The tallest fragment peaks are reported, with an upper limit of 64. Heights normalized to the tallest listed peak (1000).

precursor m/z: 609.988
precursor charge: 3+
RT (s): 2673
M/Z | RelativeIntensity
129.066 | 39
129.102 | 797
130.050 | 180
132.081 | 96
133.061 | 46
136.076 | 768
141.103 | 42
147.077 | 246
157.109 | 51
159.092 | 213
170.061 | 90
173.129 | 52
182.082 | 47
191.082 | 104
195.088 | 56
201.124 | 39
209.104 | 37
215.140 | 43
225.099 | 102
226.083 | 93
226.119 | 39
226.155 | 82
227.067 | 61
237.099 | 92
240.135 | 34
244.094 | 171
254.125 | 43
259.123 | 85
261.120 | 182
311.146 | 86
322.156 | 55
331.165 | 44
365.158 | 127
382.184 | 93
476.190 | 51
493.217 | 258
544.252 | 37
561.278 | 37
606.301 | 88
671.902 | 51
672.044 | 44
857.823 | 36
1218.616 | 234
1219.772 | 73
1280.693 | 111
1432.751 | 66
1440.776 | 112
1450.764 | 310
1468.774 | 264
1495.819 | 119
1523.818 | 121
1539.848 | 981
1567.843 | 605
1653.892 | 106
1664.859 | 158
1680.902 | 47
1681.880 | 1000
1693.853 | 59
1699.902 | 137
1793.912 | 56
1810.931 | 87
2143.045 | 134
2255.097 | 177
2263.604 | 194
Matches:
1) RPTFFARKFESTVNQ	0.90
Modified residues: none
Share of listed intensity explained: 44%
Cleavages seen: 4 of 14
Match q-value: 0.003
Protein: Xylosyltransferase 2 (XYLT2, Q9H1B5)
Location: 498-512
Neutral mass: 1826.942 Da
Residues whose order the peaks leave open: R1-E10, S11-T12
Fragment assignments:
* 129.066 = y1-18
* 130.050 = y1-17
* 147.077 = y1
* 244.094 = y2-17
* 261.120 = y2
* 1280.693 = b10
* 1440.776 = a12
* 1450.764 = b12-18
* 1468.774 = b12
* 1539.848 = a13
* 1567.843 = b13
* 1653.892 = a14
* 1664.859 = b14-17
* 1681.880 = b14

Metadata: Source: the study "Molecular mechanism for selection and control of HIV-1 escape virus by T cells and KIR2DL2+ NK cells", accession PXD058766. Organisms in this study: Homo sapiens and Human immunodeficiency virus 1. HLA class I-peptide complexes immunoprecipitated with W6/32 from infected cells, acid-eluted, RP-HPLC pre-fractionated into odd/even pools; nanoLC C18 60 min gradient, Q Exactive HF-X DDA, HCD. Sample details: strain: CD4.221-C*12:02; material: B lymphoblastoid cells; treatment: HIV-1 NL4-3 PolV472A infection; genotype: virus Pol V472A mutant; time: 3 days post infection; extract: HLA class I peptides (W6/32 immunoprecipitation); fraction: even fraction pool. The peptides went into the measurement without being digested by a protease.